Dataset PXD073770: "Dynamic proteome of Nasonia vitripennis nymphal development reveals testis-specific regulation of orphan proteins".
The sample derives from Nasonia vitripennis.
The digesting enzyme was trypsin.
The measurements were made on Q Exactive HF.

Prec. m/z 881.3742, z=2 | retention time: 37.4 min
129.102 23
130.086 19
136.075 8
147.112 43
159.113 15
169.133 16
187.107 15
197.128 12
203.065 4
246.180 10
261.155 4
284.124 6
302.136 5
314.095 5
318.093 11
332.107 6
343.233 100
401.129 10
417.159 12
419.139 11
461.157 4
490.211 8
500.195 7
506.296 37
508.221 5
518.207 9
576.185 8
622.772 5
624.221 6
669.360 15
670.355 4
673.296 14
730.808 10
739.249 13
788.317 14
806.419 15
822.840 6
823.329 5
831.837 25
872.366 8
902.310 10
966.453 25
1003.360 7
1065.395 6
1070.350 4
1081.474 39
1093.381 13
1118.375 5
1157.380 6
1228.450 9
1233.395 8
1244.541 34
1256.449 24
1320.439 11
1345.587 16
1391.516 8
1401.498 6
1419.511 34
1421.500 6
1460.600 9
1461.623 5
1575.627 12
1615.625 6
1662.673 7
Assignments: 343.233 is y3, 147.112 is y1, 1081.474 is y8, 506.296 is y4, 1419.511 is b11, 1244.541 is y9, 831.837 is y13^2, 966.453 is y7, 1256.449 is b10, 129.102 is y1-H2O, 130.086 is y1-NH3, 1345.587 is y10, 169.133 is internal-PV-CO, 187.107 is b2, 806.419 is y6, 159.113 is a2, 669.360 is y5, 788.317 is y12^2, 673.296 is y10^2, 1093.381 is b9, 197.128 is internal-PV, 1575.627 is y12, 417.159 is b4, 318.093 is internal-SDD, 419.139 is internal-SDDT, 246.180 is y2, 730.808 is y11^2, 1460.600 is y11, 1228.450 is a10, 518.207 is b5, 872.366 is parent-H2O^2, 1391.516 is a11, 136.075 is Imm-Y, 576.185 is internal-YDC(+57.02)H, 490.211 is a5, 500.195 is b5-H2O, 1662.673 is y13, 822.840 is y13-H2O^2, 284.124 is b3-H2O, 332.107 is internal-DDT, 1065.395 is a9, 1401.498 is b11-H2O, 1615.625 is b13, 624.221 is internal-C(+57.02)HYY, 302.136 is b3, 622.772 is y9^2, 823.329 is y13-NH3^2, 314.095 is internal-DDT-H2O, 461.157 is internal-C(+57.02)HY, 203.065 is internal-SD
Candidates: {"VSDDTYDC(+57.02)HYYPVK": "99%"}
PTMs: carbamidomethylation on C8; Theoretical neutral mass: 1760.7352 Da; Mass error: -0.8 ppm; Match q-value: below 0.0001; Measured neutral mass: 1760.734 Da; Order taken from the database: none